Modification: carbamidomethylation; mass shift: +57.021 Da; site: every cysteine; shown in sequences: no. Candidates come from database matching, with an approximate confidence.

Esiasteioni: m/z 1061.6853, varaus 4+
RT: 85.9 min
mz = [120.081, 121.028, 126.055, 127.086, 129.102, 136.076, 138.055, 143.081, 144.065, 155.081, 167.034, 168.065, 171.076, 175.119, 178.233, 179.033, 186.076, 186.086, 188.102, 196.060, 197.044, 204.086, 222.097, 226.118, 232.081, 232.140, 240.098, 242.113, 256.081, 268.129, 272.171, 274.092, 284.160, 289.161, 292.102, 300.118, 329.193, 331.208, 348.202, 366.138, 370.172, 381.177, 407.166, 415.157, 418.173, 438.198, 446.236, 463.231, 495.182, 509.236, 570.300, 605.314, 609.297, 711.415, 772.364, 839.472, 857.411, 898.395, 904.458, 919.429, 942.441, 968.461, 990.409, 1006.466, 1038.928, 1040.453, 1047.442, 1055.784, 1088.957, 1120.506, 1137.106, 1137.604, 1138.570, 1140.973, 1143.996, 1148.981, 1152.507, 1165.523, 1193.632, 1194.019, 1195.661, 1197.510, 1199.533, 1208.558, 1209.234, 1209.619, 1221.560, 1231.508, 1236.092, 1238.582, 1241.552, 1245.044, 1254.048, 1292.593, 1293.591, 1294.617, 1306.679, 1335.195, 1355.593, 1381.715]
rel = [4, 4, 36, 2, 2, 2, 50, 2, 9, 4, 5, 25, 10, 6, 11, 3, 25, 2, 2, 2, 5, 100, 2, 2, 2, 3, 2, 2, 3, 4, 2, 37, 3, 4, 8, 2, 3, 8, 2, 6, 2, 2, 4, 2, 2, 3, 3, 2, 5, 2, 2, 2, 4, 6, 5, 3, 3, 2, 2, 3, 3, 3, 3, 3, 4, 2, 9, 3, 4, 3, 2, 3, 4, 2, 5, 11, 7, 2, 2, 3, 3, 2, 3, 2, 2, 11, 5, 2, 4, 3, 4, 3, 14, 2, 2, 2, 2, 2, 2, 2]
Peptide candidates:
#1 LPHDCFQNATNSFYYDVGR plus an N-glycan near 1940 Da; its composition is open (90%)
Fragment assignments: 120.081 -> imm(F), 136.076 -> imm(Y), 138.055 -> oxonium HexNAc fragment, 144.065 -> oxonium HexNAc fragment, 168.065 -> oxonium HexNAc-2H2O, 175.119 -> y1+, 186.076 -> oxonium HexNAc-H2O, 186.086 -> NA internal, 204.086 -> oxonium HexNAc, 232.140 -> y2+, 331.208 -> y3+, 348.202 -> b3+, 366.138 -> oxonium HexHexNAc, 446.236 -> y4+, 463.231 -> b4+, 609.297 -> y5+, 772.364 -> y6+, 898.395 -> b7+, 919.429 -> y7+, 1006.466 -> y8+, 1038.928 -> y17-NH3++, 1047.442 -> y17++, 1120.506 -> y9+, 1152.507 -> Y0++, 1221.560 -> y10+, 1254.048 -> Y1++, 1292.593 -> y11+, 1293.591 -> y11+ iso1, 1355.593 -> Y2++

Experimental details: The sample was prepared from Homo sapiens. Conditions of this sample: material: annulus fibrosus; treatment: ex vivo explant culture with heavy arginine and lysine in hypoxia (1% oxygen); time: 7 days; medium: arginine- and lysine-free alpha-MEM with 10% dialysed FBS, Arg6 and Lys4. For digestion, trypsin was used. Spectra from Orbitrap Fusion Lumos, fragmentation method HCD.